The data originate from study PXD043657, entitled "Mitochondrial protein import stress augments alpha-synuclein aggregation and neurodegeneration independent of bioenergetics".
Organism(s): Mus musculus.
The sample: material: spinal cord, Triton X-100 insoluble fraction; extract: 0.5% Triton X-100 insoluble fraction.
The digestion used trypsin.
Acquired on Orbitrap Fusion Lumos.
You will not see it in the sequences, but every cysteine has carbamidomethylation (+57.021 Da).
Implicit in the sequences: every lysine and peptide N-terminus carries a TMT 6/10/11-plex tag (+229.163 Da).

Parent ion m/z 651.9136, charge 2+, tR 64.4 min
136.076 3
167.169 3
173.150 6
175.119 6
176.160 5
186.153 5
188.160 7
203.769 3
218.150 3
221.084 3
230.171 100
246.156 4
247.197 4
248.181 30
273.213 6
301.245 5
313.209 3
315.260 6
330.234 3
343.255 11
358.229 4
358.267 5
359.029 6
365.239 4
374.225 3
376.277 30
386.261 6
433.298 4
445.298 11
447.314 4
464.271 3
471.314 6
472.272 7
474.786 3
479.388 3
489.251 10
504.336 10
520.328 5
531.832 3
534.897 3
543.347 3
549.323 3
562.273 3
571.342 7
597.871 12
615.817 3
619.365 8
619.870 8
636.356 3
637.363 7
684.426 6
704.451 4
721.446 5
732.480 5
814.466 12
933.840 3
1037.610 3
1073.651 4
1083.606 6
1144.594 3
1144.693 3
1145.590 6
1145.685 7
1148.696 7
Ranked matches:
  QNVLVSGK (99%)
Calculated monoisotopic mass: 1301.8073 Da | Bonds covered: 7 of 7 | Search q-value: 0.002 | Measured neutral mass: 1301.813 Da | Order not fixed by the main ion series: none
Labelled peaks: tag ion = 230.17, a(1) = 330.23, b(1) = 358.23, y(1)-H2O = 358.27, y(1) = 376.28, y(2) = 433.30, b(2) = 472.27, y(3) = 520.33, a(3) = 543.35, b(3) = 571.34, b(4) = 684.43, y(5) = 732.48